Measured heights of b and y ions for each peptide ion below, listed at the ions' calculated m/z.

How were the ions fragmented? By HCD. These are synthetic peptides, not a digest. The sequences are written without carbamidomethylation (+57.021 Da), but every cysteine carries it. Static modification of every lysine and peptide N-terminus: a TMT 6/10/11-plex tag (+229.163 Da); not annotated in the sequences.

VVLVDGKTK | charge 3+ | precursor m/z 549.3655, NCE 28
329.239:0.240 <b_1>;
376.276:0.140 <y_1>;
417.794:0.020 <y_3^2>;
428.307:0.150 <b_2>;
446.305:1.000 <y_4^2>;
477.323:0.070 <y_2>;
503.818:0.080 <y_5^2>;
541.391:0.130 <b_3>;
553.353:0.110 <y_6^2>;
585.387:0.050 <b_7^2>;
609.895:0.140 <y_7^2>;
635.910:0.030 <b_8^2>;
640.460:0.050 <b_4>;
659.429:0.330 <y_8^2>;
755.486:0.400 <b_5>;
891.603:0.040 <y_4>;
1006.630:0.060 <y_5>;
1105.698:0.040 <y_6>;
1218.782:0.020 <y_7>

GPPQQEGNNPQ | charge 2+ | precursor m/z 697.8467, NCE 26
147.076:0.060 <y_1>;
244.129:1.000 <y_2>;
287.192:0.030 <b_1>;
358.172:0.060 <y_3>;
529.237:0.020 <y_5>;
609.356:0.100 <b_4>;
737.414:0.100 <b_5>;
866.457:0.100 <b_6>;
923.478:0.050 <b_7>;
1037.521:0.160 <b_8>;
1151.564:0.910 <b_9>

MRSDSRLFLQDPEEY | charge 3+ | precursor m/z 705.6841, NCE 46
182.081:1.000 <y_1>;
259.160:0.130 <b_2^2>;
302.676:0.050 <b_3^2>;
360.189:0.530 <b_4^2>;
361.211:0.170 <b_1>;
403.705:0.050 <b_5^2>;
481.756:0.260 <b_6^2>;
517.312:0.100 <b_2>;
538.298:0.070 <b_7^2>;
611.832:0.130 <b_8^2>;
668.374:0.140 <b_9^2>;
719.371:0.390 <b_4>;
732.403:0.130 <b_10^2>;
789.917:0.230 <b_11^2>;
806.403:0.070 <b_5>